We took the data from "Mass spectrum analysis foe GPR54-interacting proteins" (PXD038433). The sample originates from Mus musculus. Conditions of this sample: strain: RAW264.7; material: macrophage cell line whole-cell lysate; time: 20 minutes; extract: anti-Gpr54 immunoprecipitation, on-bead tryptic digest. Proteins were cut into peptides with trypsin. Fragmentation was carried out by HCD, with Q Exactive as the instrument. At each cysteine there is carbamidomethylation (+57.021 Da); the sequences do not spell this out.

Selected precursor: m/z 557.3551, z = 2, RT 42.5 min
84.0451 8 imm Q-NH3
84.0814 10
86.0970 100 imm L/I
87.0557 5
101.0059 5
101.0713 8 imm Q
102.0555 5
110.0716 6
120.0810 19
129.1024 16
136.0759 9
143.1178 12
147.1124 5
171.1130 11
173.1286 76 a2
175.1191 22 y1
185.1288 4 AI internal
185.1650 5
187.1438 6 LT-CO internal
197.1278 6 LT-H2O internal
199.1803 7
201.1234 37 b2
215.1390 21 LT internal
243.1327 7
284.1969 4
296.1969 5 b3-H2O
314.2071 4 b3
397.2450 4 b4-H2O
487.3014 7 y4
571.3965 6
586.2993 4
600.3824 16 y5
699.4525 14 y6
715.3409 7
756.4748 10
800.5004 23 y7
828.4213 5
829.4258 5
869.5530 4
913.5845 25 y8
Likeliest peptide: TVLTVIQAIR
Confidence: confident
Modified residues: none | Elemental formula: C50H92N14O14 | Error: +3.5 ppm | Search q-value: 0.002 | Organism: Mus musculus | Order not shown by the fragments: T1-V2, Q7-I9